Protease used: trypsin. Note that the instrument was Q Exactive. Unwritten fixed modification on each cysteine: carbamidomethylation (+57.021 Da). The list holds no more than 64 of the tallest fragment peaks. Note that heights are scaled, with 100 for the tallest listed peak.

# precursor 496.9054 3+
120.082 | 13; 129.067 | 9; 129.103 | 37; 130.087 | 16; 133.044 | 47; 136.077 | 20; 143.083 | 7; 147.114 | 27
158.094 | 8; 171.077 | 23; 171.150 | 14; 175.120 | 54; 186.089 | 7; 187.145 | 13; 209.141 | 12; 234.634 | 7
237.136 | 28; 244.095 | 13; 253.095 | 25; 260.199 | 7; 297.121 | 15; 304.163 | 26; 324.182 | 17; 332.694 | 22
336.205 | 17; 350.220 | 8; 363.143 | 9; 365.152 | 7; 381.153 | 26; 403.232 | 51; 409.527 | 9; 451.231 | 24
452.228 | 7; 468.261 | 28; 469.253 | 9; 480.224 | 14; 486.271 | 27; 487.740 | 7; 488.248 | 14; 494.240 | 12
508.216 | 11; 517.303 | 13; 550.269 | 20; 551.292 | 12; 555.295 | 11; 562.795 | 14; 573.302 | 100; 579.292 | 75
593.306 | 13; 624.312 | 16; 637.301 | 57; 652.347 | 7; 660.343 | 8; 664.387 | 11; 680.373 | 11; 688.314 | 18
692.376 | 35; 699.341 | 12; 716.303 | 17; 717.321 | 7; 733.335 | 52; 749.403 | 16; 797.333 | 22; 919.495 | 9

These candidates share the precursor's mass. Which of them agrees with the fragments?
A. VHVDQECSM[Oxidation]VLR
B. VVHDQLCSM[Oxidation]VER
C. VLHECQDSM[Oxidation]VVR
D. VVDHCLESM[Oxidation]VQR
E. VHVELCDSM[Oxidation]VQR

Result: B, VVHDQLCSM[Oxidation]VER. Per candidate, the matched b and y ions number 5 for A, 10 for B, 3 for C, 2 for D and 3 for E.

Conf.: 99%
Fragment annotation:
ion	m/z
immonium C(cam)	133.044
y1-NH3	158.094
a2	171.150
y1	175.120
y2	304.163
b3	336.205
internal HDQ	381.153
y3	403.232
b4	451.231
internal VHDQ	480.224
y4-CH4SO	486.271
internal HDQL	494.240
y4	550.269
y5-CH4SO	573.302
b5	579.292
y5	637.301
b6	692.376
y6-CH4SO	733.335
y6	797.333